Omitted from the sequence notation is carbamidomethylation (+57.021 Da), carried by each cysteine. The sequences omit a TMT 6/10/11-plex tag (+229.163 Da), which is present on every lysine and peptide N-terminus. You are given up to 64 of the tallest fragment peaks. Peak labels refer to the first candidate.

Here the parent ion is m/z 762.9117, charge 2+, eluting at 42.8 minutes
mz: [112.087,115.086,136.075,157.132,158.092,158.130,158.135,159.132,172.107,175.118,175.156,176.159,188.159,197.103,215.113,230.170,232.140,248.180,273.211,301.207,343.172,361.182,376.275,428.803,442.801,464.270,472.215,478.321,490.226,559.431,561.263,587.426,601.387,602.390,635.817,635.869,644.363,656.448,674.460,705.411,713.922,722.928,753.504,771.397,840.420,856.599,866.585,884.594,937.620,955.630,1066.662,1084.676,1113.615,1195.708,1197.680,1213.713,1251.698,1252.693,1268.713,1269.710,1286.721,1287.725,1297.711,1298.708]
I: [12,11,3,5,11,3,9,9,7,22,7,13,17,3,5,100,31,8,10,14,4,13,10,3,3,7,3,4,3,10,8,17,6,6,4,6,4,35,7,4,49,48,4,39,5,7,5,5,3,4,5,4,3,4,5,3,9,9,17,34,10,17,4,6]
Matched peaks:
  175.118 y1 +R
  232.140 y2 +G
  361.182 y3 +E
  490.226 y4 +E
  561.263 y5 +A
  771.397 y7 +PL
  587.426 b1 +K
  158.092 y1-NH3
  215.113 y2-NH3
  343.172 y3-H2O
  472.215 y4-H2O
  840.420 y8-H3PO4
  656.448 b2-H3PO4
  753.504 b3-H3PO4
  866.585 b4-H3PO4
  937.620 b5-H3PO4
  1066.662 b6-H3PO4
  1195.708 b7-H3PO4
  559.431 a1
  713.922 prec-H3PO4^2+
  112.087 immonium R-NH3
  230.170 whole tag
Putative IDs:
1. KS[+79.9663]PLAEEGR (0.99)
Elemental formula: C57[13C]8H112N15[15N]2O22P
Calculated monoisotopic mass: 1523.8115 Da
Mass error: -1.7 ppm
Matched intensity: 51%
Bond coverage: 7 of 8
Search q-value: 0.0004
From protein: La-related protein 6 (LARP6, Q9BRS8)
Protein positions: 395-403
Species: Homo sapiens
Precursor neutral mass: 1523.809 Da
Residues the ladder does not order: P3-L4

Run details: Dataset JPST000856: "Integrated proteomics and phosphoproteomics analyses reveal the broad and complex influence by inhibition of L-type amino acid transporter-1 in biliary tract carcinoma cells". The sample was taken from Homo sapiens. Sample conditions: strain: KKU-100; material: biliary tract cancer cells; extract: IMAC phosphopeptide enrichment. Digestion protease: trypsin. Measurements were performed with Q Exactive as the instrument.